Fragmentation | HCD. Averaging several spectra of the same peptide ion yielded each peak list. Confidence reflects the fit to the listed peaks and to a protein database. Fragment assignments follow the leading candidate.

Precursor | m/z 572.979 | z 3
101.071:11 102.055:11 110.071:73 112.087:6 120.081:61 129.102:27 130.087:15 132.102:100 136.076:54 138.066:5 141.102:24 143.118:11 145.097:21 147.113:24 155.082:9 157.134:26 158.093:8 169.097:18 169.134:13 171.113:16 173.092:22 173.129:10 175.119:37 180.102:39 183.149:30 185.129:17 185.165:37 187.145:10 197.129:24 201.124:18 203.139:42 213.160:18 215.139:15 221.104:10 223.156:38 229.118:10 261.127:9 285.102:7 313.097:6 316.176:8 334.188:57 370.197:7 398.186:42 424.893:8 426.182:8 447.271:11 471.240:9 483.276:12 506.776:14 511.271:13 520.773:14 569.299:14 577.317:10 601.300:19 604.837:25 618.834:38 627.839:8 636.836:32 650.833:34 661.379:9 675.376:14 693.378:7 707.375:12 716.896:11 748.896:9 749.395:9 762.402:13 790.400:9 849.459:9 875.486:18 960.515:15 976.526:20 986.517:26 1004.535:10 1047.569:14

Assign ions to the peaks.
imm(E)	102.055
imm(H)	110.071
imm(R-17)	112.087
y1	132.102
y2-18	185.129
b2-64	197.129
y2	203.139
b2	261.127
b3-64	334.188
b3	398.186
b4-64	447.271
a4	483.276
b4	511.271
b10^2	601.300
b11^2	650.833
b12^2	707.375
b13-18^2	748.896
b13-18^2 13C	749.395

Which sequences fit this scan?
LM[+15.9949]HIHENRPGVLTAL, almost certain, 99%

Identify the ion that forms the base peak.
mz=132.102; ion=y1; description=the last residue (L), charge 1+

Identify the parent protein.
D-3-phosphoglycerate dehydrogenase (serA, P0A9T0), residues 340 to 354.